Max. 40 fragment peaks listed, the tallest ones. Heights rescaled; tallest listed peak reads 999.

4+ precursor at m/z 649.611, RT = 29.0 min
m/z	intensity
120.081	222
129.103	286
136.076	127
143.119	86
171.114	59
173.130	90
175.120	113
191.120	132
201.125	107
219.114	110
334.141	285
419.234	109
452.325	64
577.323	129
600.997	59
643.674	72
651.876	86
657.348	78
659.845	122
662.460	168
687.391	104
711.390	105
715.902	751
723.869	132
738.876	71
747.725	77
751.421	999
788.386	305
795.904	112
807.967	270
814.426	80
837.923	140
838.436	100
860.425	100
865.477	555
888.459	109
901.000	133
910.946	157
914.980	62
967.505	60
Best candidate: KLLPPIITENYGQWKYHEIPR
Probability: 0.99
Theoretical neutral mass: 2594.4009 Da
Intensity explained: 17%
Bond coverage: 10 of 20
Source protein: Sulfite reductase (NADPH) (DEACI_0669, A0A8S0X3E4)
Residues: 13-33
Protein's organism: Acididesulfobacillus acetoxydans
Residues whose order the peaks leave open: K1-L3, P5-I6, G12-K15, Y16-P20
Marked peaks: {"662.460": "b6", "910.946": "y14^2", "136.076": "Imm-Y", "175.120": "y1", "795.904": "y12^2", "860.425": "y13^2", "814.426": "y6", "657.348": "y10^2", "747.725": "y18^3", "738.876": "y11^2", "452.325": "b4", "967.505": "y15^2"}

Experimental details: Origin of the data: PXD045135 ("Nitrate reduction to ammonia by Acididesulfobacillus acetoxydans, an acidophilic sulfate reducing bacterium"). Derived from Acididesulfobacillus acetoxydans. Experimental condition: strain: DSM 29876; material: cells; medium: anoxic basal medium with glycerol and yeast extract; time: mid-exponential phase; treatment: sulfate as electron acceptor (20 mM sulfate). The sample was digested using trypsin. The fragmentation method was HCD, and the measurements were made on Orbitrap Exploris 480.